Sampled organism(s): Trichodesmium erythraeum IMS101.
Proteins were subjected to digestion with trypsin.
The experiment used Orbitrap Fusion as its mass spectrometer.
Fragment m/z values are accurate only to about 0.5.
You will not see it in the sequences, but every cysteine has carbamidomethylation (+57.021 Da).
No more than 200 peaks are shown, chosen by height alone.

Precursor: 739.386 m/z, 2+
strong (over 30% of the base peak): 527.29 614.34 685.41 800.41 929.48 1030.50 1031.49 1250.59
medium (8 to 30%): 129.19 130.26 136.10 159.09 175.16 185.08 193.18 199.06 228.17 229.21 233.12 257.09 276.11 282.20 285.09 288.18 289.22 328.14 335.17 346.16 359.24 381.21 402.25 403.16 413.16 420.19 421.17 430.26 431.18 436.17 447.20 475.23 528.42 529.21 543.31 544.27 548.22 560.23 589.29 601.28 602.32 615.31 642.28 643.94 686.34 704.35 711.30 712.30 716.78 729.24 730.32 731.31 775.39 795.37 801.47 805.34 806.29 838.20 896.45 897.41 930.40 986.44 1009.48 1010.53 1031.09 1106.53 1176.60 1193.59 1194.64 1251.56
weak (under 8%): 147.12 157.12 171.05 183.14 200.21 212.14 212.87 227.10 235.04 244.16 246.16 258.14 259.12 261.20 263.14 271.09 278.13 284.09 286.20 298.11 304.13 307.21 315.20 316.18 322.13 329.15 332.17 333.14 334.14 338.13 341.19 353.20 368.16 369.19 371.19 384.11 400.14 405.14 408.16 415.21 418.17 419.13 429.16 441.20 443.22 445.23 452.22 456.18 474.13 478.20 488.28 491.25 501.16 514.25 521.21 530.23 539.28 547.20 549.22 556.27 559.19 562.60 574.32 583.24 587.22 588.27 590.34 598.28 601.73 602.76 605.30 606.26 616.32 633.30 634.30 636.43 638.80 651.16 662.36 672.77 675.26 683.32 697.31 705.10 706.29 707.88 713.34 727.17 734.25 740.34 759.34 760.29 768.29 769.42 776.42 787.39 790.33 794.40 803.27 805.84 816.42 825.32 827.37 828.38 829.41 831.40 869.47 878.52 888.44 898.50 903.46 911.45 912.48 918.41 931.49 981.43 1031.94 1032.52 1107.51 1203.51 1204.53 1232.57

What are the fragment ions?
175.16 y1 +R, 288.18 y2 +L, 359.24 y3 +A, 430.26 y4 +A, 543.31 y5 +I, 614.34 y6 +A, 685.41 y7 +A, 800.41 y8 +D, 929.48 y9 +E, 1030.50 y10 +T, 1193.59 y11 +Y, 1250.59 y12 +G, 228.17 b3 +GGI, 285.09 b4 +G, 341.19 y3-H2O, 911.45 y9-H2O, 1176.60 y11-NH3, 1232.57 y12-H2O, 775.39 b8-H2O, 257.09 a4, 420.19 a5, 521.21 a6, 730.32 p-H2O^2, 136.10 imm Y, 544.27 y5 isotope, 615.31 y6 isotope, 686.34 y7 isotope, 776.42 b8-H2O isotope, 801.47 y8 isotope, 930.40 y9 isotope, 1194.64 y11 isotope, 1251.56 y12 isotope

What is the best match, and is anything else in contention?
GGIGYTEDAAIAALR (near certain, 99%)

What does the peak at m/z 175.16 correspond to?
m/z 175.16 corresponds to y1, i.e. the last residue (R), charge 1+.